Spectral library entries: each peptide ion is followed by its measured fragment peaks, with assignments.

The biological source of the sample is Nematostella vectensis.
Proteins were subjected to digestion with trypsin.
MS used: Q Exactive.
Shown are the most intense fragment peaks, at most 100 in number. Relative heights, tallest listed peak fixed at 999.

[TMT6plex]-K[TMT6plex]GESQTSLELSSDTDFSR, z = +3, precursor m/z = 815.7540
112.087  79 = R-NH3 immonium
115.086  35
116.070  33
120.080  157 = F immonium
136.075  56
140.046  117
158.092  110 = y1-NH3
158.135  56
173.128  69 = int. SL-CO
175.118  467 = y1
176.159  114
188.159  66
201.123  74 = int. SL
215.138  67 = int. LE-CO
230.169  424 = intact tag
235.107  34 = int. FS
243.133  73 = int. LE
245.123  107 = y2-NH3
262.150  72 = y2
287.190  82
289.161  39
307.104  42
330.164  35 = int. SLE
333.186  266
376.274  46
391.207  34 = y3-H2O
392.191  72 = y3-NH3
409.218  741 = y3
430.298  56
452.223  77
480.279  69
524.245  63 = y4
535.245  106
554.349  38
559.431  64 = a1
587.426  106 = b1
588.329  40
625.291  562 = y5
644.447  56 = b2
709.403  104
733.373  36
740.317  84 = y6
745.494  139 = a3
773.489  337 = b3
809.749  103 = prec-H2O(3+)
809.958  66 = b11(2+)
827.349  189 = y7
832.526  121 = a4
860.520  179 = b4
877.548  109
896.371  33 = y8-H2O
914.381  460 = y8
960.585  398 = a5
970.568  47 = b5-H2O
988.579  513 = b5
1027.465  363 = y9
1045.595  94
1061.631  281 = a6
1071.615  109 = b6-H2O
1089.626  532 = b6
1095.570  39
1104.636  35
1130.654  36
1138.496  73 = y10-H2O
1140.637  58
1144.063  74
1146.647  33
1148.663  239 = a7
1156.508  253 = y10
1158.647  400 = b7-H2O
1176.657  927 = b7
1237.639  54
1243.735  34
1261.641  40
1261.746  185 = a8
1271.730  170 = b8-H2O
1289.742  416 = b8
1298.632  64
1342.689  69
1352.666  113
1356.622  131 = y12
1390.788  140 = a9
1400.771  54 = b9-H2O
1418.782  962 = b9
1457.670  66 = y13
1472.683  47
1473.677  133
1480.721  59
1531.866  217 = b10
1551.759  43
1600.891  47 = b11-H2O
1612.788  32
1630.810  999
1820.954  71 = b13
2037.031  75 = b15
2217.081  32
2270.102  67
2288.117  293
2410.219  40
2428.228  236
Assignment confidence: almost certain, 99%